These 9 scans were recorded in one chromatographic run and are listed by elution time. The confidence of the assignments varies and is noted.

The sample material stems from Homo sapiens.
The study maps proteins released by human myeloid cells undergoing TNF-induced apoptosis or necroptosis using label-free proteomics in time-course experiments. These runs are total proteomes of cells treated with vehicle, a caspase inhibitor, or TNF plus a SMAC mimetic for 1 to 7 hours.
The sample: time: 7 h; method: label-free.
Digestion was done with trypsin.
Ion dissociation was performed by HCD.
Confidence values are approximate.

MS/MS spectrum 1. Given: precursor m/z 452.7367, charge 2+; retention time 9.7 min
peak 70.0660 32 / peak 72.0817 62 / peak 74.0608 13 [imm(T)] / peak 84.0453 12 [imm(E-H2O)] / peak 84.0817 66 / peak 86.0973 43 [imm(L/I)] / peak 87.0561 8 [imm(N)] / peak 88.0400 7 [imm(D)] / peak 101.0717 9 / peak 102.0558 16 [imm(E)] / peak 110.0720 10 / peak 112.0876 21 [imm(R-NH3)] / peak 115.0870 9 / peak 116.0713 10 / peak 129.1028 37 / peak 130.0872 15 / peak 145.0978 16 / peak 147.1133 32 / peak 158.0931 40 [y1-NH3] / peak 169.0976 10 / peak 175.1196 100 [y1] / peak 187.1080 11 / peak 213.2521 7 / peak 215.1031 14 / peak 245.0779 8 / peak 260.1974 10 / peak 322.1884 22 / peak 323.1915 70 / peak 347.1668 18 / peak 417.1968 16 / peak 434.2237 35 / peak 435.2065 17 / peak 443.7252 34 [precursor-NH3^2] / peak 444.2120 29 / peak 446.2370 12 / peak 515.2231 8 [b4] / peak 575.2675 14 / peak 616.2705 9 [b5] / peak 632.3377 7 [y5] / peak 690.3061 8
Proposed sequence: RDNETLR at M+1
Posterior probability: 95%
Chemical formula: C35H62N14O14
Monoisotopic mass: 902.4570 Da
Explained intensity: 35%
Cleavages seen: 4 of 6
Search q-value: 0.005

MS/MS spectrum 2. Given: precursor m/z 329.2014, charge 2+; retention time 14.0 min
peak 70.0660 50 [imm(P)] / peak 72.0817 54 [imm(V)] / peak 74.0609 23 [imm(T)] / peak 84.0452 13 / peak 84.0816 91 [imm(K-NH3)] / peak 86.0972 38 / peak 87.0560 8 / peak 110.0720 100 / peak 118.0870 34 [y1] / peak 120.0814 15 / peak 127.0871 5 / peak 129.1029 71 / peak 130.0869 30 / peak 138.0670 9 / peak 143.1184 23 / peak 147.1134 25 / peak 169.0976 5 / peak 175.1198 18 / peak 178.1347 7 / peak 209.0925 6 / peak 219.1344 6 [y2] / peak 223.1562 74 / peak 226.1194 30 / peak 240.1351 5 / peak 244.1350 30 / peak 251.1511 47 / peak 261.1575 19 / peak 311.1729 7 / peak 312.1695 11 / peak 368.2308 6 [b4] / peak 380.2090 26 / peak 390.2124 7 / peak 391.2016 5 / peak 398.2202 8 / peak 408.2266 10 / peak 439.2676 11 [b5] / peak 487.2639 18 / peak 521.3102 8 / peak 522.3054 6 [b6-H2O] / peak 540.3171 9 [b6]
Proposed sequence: KPAAATV
Posterior probability: 55%

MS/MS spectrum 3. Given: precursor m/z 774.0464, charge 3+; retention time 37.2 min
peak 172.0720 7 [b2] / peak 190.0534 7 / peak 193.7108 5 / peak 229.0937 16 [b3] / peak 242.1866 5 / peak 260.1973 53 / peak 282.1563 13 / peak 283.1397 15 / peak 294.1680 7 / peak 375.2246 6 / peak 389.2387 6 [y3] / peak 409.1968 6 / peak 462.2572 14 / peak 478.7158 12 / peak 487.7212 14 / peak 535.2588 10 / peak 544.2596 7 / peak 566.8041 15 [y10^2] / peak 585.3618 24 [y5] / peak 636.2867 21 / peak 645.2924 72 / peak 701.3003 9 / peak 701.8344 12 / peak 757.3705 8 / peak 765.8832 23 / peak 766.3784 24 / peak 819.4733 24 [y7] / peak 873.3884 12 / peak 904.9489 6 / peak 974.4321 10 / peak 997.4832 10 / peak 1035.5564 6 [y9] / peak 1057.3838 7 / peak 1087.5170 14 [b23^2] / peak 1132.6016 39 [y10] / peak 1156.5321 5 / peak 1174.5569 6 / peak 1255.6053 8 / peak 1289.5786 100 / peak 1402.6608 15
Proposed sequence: GNGVGQSQAGSGSTPSEPHPVLEK
Posterior probability: 90%
Chemical formula: C96H154N30O37
Monoisotopic mass: 2319.1091 Da
Error: +3.6 ppm
Explained intensity: 22%
Cleavages seen: 8 of 23
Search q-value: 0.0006
Source protein: YTH domain-containing family protein 2 (YTHDF2, Q9Y5A9)

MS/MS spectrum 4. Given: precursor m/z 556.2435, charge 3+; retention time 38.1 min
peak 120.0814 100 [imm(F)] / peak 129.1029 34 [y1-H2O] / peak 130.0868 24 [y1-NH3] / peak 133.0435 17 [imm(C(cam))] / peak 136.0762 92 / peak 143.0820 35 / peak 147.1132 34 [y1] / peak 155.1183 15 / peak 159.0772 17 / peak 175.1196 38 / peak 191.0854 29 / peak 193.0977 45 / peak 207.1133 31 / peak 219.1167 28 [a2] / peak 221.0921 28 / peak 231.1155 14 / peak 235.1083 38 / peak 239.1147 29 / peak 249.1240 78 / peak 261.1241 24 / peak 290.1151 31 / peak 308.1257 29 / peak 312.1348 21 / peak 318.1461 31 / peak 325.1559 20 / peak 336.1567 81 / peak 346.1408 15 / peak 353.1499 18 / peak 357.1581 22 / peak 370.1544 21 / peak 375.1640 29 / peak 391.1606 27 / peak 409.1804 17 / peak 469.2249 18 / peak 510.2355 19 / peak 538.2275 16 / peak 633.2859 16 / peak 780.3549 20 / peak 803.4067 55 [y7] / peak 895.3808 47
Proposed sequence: M[+15.9949]VDENC[+57.0215]VGFDHTVK
Posterior probability: 55%

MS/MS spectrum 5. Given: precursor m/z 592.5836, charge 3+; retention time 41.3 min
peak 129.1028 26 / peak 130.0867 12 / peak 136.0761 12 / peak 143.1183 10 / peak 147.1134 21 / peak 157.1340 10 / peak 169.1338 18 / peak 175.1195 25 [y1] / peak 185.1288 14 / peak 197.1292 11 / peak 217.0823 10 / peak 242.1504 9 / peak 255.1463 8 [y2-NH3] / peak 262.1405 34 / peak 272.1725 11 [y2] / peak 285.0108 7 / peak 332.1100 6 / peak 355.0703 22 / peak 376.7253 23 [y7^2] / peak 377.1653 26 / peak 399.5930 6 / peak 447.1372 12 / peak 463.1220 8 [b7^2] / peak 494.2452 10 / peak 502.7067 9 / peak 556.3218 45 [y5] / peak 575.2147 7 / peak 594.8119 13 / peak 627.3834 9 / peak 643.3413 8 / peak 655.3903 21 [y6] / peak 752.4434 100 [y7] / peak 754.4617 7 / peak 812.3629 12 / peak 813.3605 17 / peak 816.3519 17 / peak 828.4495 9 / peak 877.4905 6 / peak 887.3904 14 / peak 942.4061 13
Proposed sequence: M[+15.9949]QEHSDQVPVGNIPR + an iron(III) ion in place of three protons (+52.911 Da) (site open)
Posterior probability: 40%

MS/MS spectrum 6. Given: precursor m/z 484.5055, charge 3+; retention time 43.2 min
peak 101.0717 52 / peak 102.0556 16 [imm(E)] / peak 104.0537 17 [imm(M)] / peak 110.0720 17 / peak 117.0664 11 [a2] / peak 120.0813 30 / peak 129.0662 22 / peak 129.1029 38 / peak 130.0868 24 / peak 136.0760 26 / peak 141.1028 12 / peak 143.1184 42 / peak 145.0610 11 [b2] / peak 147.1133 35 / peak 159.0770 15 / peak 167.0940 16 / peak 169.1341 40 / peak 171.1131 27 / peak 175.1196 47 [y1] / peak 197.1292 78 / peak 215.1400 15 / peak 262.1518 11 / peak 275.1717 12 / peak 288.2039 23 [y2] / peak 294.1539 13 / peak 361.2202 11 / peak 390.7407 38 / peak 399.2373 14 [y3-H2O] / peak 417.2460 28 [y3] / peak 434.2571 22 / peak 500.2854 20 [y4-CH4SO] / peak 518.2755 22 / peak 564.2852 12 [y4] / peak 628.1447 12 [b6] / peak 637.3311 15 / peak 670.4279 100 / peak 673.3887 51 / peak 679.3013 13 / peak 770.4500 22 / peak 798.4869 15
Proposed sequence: GSVSDEEMM[+15.9949]ELR plus an iron(III) ion in place of three protons (+52.911 Da), site not determined
Posterior probability: 85%
Other contenders: GSVSDEEM[+15.9949]MELR with an iron(III) ion in place of three protons (+52.911 Da); the site is not settled, 5%
Too few site-determining ions to place the modification firmly.
Source protein: Plastin-2 (LCP1, P13796)

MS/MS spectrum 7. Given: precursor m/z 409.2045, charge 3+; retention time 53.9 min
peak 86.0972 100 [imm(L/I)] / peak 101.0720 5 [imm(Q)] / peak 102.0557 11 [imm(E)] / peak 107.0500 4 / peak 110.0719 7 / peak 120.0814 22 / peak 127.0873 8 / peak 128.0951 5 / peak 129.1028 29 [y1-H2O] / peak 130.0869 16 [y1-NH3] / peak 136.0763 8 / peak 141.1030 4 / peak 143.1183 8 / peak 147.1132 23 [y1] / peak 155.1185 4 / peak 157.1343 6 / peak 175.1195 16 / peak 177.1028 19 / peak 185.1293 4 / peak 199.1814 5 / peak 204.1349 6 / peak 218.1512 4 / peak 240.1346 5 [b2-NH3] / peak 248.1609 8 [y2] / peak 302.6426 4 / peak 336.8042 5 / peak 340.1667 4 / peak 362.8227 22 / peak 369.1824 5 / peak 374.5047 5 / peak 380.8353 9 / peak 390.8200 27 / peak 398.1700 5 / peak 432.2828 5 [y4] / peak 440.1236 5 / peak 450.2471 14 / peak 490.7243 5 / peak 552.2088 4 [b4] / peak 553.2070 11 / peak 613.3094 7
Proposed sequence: KQELLEALTK, carrying an iron(III) ion in place of three protons (+52.911 Da) at an undetermined site
Posterior probability: 40%

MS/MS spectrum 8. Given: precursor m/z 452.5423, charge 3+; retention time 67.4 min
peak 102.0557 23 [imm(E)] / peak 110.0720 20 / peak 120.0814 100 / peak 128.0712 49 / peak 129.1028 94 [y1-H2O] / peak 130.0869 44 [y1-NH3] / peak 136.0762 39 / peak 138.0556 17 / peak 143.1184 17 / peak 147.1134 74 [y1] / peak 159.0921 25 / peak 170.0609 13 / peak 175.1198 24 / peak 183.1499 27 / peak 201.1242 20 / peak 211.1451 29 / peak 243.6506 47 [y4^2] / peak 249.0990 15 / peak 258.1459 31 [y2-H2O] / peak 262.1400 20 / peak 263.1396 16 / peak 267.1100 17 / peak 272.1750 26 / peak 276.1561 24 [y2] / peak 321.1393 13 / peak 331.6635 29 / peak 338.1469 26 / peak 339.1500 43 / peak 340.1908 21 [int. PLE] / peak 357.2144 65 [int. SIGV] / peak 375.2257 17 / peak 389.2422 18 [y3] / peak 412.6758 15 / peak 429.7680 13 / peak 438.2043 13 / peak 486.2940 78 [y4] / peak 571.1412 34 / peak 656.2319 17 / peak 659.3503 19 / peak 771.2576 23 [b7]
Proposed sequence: AM[+15.9949]LESIGVPLEK + an iron(III) ion in place of three protons (+52.911 Da) (site open)
Posterior probability: 40%

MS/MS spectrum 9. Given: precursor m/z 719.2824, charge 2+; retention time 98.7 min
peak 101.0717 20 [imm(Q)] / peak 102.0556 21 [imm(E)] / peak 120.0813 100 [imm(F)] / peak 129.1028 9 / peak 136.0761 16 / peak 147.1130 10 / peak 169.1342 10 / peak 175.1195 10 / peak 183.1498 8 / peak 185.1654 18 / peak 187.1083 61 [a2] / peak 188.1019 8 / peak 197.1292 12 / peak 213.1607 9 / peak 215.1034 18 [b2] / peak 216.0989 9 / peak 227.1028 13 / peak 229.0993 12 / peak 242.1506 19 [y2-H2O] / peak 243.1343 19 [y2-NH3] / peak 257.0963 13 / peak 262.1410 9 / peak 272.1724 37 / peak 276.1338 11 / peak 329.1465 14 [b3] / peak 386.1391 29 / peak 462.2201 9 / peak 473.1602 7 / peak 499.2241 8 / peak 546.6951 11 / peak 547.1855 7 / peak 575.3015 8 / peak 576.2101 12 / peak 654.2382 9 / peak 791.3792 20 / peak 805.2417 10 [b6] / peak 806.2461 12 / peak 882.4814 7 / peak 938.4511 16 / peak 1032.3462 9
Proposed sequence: DVNFEFPEFQL + an iron(III) ion in place of three protons (+52.911 Da) (site open)
Posterior probability: 40%